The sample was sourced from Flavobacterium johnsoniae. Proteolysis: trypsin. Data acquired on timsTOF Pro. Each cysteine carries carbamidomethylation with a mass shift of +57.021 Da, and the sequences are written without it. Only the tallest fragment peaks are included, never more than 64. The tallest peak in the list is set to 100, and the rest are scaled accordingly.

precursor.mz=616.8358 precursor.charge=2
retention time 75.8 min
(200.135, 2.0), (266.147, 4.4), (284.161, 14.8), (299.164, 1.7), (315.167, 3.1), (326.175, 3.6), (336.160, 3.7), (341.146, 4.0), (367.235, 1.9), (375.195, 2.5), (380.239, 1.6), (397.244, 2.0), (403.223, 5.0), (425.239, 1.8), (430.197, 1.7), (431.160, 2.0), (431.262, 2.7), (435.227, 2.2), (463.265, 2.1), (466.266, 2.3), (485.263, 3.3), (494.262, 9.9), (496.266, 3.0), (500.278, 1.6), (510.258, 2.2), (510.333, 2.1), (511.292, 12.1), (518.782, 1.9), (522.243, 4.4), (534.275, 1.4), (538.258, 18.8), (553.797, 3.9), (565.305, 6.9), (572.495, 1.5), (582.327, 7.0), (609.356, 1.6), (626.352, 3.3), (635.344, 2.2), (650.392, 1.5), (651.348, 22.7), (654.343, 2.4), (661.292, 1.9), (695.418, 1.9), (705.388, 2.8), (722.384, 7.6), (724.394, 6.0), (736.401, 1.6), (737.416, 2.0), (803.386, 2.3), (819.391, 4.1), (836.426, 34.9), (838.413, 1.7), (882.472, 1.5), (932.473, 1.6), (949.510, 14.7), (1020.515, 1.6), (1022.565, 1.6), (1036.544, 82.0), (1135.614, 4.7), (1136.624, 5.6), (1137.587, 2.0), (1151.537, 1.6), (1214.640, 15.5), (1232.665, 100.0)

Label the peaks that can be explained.
mz,ion
266.15,b3-H2O
284.16,b3
315.17,internal SLN
326.18,y5++
375.20,y3
397.24,b4
494.26,b5-NH3
510.26,y9-NH3++
511.29,b5
518.78,y9++
538.26,y4
565.31,b6-NH3
582.33,b6
651.35,y5
695.42,b7
722.38,y6
819.39,y7-NH3
836.43,y7
932.47,y8-NH3
949.51,y8
1036.54,y9
1135.61,y10
1136.62,y10 isotope
1232.67,parent

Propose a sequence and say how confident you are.
PVSLNAIYAER (confidence 0.99)

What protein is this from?
Starch-binding associating with outer membrane (SAMN05444388_101373, A0A1M5GES7), residues 446 to 456.